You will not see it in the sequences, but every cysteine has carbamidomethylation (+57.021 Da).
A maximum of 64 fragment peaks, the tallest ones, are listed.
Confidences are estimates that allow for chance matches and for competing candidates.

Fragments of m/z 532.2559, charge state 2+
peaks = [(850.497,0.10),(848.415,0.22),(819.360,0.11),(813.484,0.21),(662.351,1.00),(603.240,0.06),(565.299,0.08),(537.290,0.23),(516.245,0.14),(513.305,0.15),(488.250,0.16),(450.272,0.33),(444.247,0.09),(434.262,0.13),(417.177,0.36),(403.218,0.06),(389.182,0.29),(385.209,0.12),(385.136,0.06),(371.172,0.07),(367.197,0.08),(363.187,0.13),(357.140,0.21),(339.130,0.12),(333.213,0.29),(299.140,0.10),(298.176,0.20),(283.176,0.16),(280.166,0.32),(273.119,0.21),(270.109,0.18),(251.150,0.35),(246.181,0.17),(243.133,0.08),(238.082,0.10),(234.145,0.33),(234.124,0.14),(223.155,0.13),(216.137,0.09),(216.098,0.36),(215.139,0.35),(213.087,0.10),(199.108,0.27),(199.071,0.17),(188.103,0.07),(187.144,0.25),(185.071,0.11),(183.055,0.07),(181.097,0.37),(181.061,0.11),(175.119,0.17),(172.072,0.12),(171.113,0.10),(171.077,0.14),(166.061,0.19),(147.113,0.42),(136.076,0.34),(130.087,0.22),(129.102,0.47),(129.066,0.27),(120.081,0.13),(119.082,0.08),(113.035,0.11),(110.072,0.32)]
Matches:
- TNGEPDGFVK (prob. 99%)
Mods: none
Chemical formula: C46H70N12O17
Theoretical neutral mass: 1062.4982 Da
Precursor mass error: -0.9 ppm
Matched intensity: 36%
Bonds covered: 7 of 9
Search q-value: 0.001
Annotated peaks:
ion	m/z
imm. F	120.081
y(1)-18	129.102
y(1)-17	130.087
y(1)	147.113
a(2)	188.103
b(2)-17	199.071
b(2)	216.098
y(2)	246.181
int. PDG	270.109
b(3)	273.119
b(4)-17	385.136
int. PDGF	417.177
y(4)	450.272
int. PDGFV	516.245
y(5)	565.299
y(6)	662.351
y(8)	848.415

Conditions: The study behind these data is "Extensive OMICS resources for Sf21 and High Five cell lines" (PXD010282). The study's record names Spodoptera frugiperda and Trichoplusia ni. The digestion used trypsin. The peak lists were processed by MaxQuant, which moves fragments of known charge to their 1+ m/z.